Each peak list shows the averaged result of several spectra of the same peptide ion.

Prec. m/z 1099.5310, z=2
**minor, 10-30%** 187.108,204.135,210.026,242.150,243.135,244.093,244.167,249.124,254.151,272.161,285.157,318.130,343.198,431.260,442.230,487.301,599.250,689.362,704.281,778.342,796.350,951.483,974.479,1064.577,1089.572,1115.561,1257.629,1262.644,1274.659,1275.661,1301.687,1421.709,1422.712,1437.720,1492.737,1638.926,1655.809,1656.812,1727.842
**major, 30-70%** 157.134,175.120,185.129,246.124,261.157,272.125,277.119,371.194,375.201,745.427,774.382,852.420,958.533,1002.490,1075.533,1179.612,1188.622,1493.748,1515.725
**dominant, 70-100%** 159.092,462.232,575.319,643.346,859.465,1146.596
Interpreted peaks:
y5	462.232
y6	575.319
W immonium	159.092
y12	1146.596
y9	859.465
y8	745.427
y4	375.201
y10	958.533
a2	157.134
b2	185.129
b3	272.161
y13-NH3	1257.629
y2-NH3	187.108
y13 isotope	1275.661
y13	1274.659
y14	1437.720
y2	204.135
a3	244.167
b3-H2O	254.151
internal NGI	285.157
y11	1089.572
Sequence: AISWSTDYQGMVNGILSGNGK, probability 0.99
PTMs: none
Intensity explained: 40%
Residues the ladder does not order: A1-I2, W4-D7, G14-I15, G18-N19, G20-K21

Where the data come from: The sample derives from Escherichia coli. The spectra were recorded with HCD fragmentation.